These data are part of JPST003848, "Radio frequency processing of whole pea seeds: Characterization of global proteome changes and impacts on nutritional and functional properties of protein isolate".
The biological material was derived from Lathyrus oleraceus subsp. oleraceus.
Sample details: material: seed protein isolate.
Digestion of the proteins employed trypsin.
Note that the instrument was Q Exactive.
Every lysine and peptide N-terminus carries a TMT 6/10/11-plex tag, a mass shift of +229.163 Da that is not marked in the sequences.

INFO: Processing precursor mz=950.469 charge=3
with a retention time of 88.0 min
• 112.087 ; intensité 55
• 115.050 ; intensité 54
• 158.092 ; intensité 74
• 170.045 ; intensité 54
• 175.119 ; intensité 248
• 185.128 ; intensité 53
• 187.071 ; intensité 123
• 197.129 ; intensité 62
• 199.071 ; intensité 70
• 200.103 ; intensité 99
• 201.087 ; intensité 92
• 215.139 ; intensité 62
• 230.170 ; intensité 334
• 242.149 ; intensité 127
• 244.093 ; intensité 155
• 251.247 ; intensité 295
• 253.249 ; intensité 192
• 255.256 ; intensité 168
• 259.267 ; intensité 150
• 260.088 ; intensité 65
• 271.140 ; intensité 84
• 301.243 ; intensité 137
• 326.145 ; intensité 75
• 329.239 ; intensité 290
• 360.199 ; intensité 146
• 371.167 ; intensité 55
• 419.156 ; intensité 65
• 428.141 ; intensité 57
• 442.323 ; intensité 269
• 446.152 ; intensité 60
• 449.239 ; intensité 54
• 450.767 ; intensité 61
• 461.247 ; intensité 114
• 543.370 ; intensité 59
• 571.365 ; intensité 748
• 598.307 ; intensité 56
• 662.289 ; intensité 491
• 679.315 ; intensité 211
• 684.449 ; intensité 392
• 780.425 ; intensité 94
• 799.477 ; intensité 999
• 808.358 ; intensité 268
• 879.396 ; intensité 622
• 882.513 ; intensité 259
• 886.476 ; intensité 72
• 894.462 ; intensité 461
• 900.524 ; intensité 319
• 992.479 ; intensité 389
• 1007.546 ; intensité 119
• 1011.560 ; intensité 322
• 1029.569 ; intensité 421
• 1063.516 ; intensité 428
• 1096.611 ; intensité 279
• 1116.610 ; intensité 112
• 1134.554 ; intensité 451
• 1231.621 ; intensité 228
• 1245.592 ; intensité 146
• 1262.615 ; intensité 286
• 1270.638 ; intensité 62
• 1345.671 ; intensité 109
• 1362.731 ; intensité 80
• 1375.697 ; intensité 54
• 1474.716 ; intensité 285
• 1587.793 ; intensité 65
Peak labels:
112.087  imm(R-NH3)
115.050  int(GG)
158.092  y1-NH3
175.119  y1
185.128  int(AL)
187.071  int(GE)
200.103  int(QA)
201.087  int(AE)
230.170  cleaved tag
242.149  int(IQ)
244.093  int(GGE)
260.088  int(SDG)
271.140  int(QAA)
301.243  a1
329.239  b1
360.199  y3
419.156  int(AEW[Dioxidation])
442.323  b2
461.247  y4
543.370  a3
571.365  b3
662.289  y5-NH3
679.315  y5
684.449  b4
799.477  b5
808.358  y6
879.396  y7
882.513  b6-H2O
900.524  b6
992.479  y8
1011.560  b7-H2O
1029.569  b7
1063.516  y9
1134.554  y10
1231.621  b9
1245.592  y11-NH3
1262.615  y11
1270.638  b10-H2O
1345.671  b11
1375.697  y12
1474.716  b12
1587.793  b13
Candidate peptides:
* VLELDTESDGGEIQAALAEW[Dioxidation]TGQR (probable)
PTMs: dioxidation on W20
Formula: C118[13C]4H194N31[15N]O46
Cleavages seen: 20 of 23
Protein: Glutaredoxin (KIW84_053388, A0A9D5AG68)
Organism: Pisum sativum
Residues the ladder does not order: S8-D9, G22-Q23